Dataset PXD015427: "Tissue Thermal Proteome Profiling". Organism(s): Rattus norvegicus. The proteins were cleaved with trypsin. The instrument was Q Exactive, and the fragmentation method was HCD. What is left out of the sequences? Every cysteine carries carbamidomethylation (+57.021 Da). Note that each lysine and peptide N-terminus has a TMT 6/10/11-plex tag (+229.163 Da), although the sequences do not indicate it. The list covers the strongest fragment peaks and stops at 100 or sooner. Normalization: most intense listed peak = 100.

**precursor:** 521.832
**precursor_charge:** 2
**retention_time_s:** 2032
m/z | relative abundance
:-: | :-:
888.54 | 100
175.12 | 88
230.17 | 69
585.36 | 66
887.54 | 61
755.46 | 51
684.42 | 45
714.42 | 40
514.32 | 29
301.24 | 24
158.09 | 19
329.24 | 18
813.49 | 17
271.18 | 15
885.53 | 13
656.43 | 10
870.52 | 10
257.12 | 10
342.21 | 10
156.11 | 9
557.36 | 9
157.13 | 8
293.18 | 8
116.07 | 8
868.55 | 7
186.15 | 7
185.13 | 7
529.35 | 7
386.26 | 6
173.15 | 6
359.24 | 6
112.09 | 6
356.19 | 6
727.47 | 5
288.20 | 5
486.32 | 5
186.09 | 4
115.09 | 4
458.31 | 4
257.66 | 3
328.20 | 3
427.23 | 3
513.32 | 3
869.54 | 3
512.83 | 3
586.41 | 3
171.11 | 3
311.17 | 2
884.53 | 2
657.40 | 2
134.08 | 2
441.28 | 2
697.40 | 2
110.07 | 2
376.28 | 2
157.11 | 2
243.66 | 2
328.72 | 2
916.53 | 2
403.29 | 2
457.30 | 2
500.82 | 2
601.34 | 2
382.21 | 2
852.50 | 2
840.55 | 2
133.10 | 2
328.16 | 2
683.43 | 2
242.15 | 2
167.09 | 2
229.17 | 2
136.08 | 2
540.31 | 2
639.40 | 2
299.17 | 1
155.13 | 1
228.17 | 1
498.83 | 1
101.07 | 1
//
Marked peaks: 175.12: y1 +R, 288.20: y2 +L, 359.24: y3 +A, 458.31: y4 +V, 529.35: y5 +A, 657.40: y6 +Q, 714.42: y7 +G, 329.24: b1 +V, 386.26: b2 +G, 514.32: b3 +Q, 585.36: b4 +A, 684.42: b5 +V, 755.46: b6 +A, 868.55: b7 +L, 157.11: y1-H2O, 158.09: y1-NH3, 271.18: y2-NH3, 342.21: y3-NH3, 441.28: y4-NH3, 697.40: y7-NH3, 301.24: a1, 486.32: a3, 557.36: a4, 656.43: a5, 727.47: a6, 840.55: a7, 512.83: parent-H2O(2+), 513.32: parent-NH3(2+), 157.13: internal AL-CO, 171.11: internal AV, 185.13: internal AL, 186.09: internal GQ, 242.15: internal AVA, 257.12: internal GQA, 299.17: internal QAV, 356.19: internal GQAV, 101.07: imm(Q), 112.09: imm(R-NH3), 230.17: whole tag
Candidate: VGQAVALR, 0.99
Mods: only the fixed ones
Elemental formula: C43[13C]4H84N13[15N]O12
Theoretical neutral mass: 1041.6498 Da
Explained intensity: 66%
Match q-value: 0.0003
From protein: C-terminal-binding protein 1 (Ctbp1, Q9Z2F5)
Location: 174-181
Organism: Rattus norvegicus
Neutral mass: 1041.649 Da
Order not shown by the fragments: none